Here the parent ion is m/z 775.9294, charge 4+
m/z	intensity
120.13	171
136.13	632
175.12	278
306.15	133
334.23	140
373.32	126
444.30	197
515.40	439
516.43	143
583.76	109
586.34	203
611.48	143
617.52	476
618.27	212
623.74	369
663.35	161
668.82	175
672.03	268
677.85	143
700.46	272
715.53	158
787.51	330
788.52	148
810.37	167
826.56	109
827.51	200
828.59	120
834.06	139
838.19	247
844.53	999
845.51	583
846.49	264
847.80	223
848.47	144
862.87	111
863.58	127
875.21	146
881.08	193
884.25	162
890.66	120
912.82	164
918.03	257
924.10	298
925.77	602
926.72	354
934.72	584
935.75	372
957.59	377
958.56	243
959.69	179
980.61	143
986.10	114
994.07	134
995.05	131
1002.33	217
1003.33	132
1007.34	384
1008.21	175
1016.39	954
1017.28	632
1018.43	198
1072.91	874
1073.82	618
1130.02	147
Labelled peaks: 175.12 y1 +R, 373.32 y3 +VV, 444.30 y4 +A, 515.40 y5 +A, 586.34 y6 +A, 700.46 y7 +N, 787.51 y8 +S, 844.53 y9 +G, 957.59 y10 +L, 617.52 y12²⁺ +YL, 881.08 y17²⁺, 663.35 b6, 884.25 b16²⁺, 934.72 b17²⁺ +T, 623.74 b17³⁺, 1016.39 b18²⁺ +Y, 1072.91 b19²⁺ +L, 827.51 y9-NH3, 875.21 b16-H2O²⁺, 925.77 b17-H2O²⁺, 1007.34 b18-H2O²⁺, 136.13 Imm-Y, 516.43 y5 iso1, 788.52 y8 iso1, 828.59 y9-NH3 iso1, 845.51 y9 iso1, 958.56 y10 iso1
Peptide: IPAHMIIIASHRPDITTYLLGSNAAAVVR
ID confidence: high, 99%
Modified residues: none
Chemical formula: C139H230N40O38S
Precursor error: -4.2 ppm
Bonds covered: 14 of 28
Observed mass: 3099.688 Da

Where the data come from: Enzyme used for proteolysis: trypsin. The measurements used Orbitrap Fusion as the mass spectrometer and HCD for fragmentation. Fragments were measured at unit resolution, so match them within 0.5 m/z.